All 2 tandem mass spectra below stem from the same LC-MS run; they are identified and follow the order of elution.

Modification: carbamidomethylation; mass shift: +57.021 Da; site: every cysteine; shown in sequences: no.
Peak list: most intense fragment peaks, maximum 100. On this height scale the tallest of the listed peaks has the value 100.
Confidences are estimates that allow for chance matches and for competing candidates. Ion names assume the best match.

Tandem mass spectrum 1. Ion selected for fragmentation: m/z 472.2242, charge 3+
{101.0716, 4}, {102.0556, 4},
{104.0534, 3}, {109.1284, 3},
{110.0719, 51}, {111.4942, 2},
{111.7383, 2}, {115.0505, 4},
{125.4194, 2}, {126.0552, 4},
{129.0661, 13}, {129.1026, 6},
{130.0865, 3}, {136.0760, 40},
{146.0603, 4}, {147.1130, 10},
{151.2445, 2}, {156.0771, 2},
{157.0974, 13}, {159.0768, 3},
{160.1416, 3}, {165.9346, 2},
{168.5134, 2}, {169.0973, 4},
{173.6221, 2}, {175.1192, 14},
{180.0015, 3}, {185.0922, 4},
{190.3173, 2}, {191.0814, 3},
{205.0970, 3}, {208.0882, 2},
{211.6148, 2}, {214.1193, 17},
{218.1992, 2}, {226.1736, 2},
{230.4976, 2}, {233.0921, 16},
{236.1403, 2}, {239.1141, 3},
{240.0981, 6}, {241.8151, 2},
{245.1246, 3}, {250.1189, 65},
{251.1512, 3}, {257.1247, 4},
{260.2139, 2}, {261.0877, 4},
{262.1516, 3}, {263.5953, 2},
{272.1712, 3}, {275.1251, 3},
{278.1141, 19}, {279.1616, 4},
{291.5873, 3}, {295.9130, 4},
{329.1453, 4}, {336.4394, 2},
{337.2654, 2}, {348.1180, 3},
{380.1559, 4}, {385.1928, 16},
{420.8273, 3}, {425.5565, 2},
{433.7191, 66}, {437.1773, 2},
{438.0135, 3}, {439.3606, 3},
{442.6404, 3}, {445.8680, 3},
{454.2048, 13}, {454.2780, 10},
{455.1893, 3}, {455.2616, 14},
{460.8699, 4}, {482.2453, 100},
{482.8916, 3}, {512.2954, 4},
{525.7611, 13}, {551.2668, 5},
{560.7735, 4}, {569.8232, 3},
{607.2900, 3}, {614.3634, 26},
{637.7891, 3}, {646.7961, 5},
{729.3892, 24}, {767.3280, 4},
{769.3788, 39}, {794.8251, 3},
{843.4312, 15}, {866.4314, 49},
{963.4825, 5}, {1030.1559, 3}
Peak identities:
110.0719,Imm-H
136.0760,Imm-Y
157.0974,internal SP-CO
175.1192,y1+
185.0922,internal SP
245.1246,y2-NH3+
250.1189,a2+
251.1512,internal HL
261.0877,b2-NH3+
262.1516,y2+
278.1141,b2+
348.1180,b3-NH3+
385.1928,y6++
433.7191,y7++
482.2453,y8++
512.2954,y4+
525.7611,y9++
769.3788,y6+
866.4314,y7+
963.4825,y8+
Leading candidate: NYSSPPPCHLSR
Conf.: very strong, 99%
Calculated mass: 1413.6459 Da; Precursor error: +3.4 ppm; Intensity explained: 59%; Bond coverage: 8 of 11; Organism: Homo sapiens

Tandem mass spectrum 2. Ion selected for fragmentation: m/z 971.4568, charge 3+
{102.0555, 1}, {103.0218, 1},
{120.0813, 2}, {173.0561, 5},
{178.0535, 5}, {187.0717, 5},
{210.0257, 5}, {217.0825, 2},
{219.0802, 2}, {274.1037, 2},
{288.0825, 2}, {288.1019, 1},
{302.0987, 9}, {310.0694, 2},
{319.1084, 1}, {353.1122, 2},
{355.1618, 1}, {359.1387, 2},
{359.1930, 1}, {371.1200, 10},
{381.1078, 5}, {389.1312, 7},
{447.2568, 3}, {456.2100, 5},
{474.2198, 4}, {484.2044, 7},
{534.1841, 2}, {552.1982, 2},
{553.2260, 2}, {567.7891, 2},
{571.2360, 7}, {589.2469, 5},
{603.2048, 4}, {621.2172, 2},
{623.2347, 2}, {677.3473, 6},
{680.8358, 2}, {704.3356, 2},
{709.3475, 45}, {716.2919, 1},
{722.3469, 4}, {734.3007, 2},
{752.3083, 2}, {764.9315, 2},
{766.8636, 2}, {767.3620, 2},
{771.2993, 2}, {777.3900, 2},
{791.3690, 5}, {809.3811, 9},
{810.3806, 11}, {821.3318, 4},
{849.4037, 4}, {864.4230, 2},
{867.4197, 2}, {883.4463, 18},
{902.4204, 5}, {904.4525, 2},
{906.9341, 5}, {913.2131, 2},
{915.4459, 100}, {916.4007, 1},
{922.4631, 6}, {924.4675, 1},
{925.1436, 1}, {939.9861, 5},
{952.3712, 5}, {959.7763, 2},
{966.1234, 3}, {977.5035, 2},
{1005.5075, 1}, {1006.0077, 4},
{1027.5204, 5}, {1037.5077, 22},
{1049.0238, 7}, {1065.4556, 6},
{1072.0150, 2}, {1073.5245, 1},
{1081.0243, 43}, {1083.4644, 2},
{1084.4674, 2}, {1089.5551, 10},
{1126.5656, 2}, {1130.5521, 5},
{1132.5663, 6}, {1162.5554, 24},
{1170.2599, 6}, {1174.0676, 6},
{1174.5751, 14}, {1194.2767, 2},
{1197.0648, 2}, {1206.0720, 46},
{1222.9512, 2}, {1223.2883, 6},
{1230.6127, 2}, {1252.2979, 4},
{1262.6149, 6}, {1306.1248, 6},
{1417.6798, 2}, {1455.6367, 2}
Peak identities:
102.0555,Imm-E
173.0561,b2+
187.0717,internal GE
217.0825,internal ES
219.0802,internal SM
274.1037,a3+
302.0987,b3+
371.1200,b4-H2O+
389.1312,b4+
484.2044,b5-H2O+
567.7891,y10++
571.2360,b6-H2O+
589.2469,b6+
677.3473,y13-CH4SO++
680.8358,y12++
709.3475,y13++
734.3007,b7-H2O+
752.3083,b7+
766.8636,y14++
767.3620,y14++ isotope
810.3806,y15++
821.3318,b8-H2O+
883.4463,y17-CH4SO++
906.9341,y17-NH3++
915.4459,y17++
952.3712,b9-H2O+
1005.5075,y19-CH4SO++
1037.5077,y19++
1049.0238,y20-CH4SO++
1065.4556,b10-H2O+
1072.0150,y20-H2O++
1081.0243,y20++
1083.4644,b10+
1084.4674,b10+ isotope
1130.5521,y21-CH4SO++
1162.5554,y21++
1174.0676,y22-CH4SO++
1174.5751,y22-CH4SO++ isotope
1197.0648,y22-H2O++
1206.0720,y22++
1230.6127,y23-CH4SO++
1262.6149,y23++
1306.1248,y24++
1417.6798,y13+
Leading candidate: DGESLSYSMLPLSDGPEGSSSRPQM(+15.99)IR
Conf.: very strong, 99%
Calculated mass: 2911.3328 Da; Precursor error: +5.4 ppm; Intensity explained: 73%; Bond coverage: 13 of 26; Organism: Homo sapiens

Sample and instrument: The analysed material came from Homo sapiens. The sample: strain: U2OS; material: cells; method: Q Exactive HF; fraction: F3. The digesting enzyme was trypsin. The peptide ions were fragmented by HCD.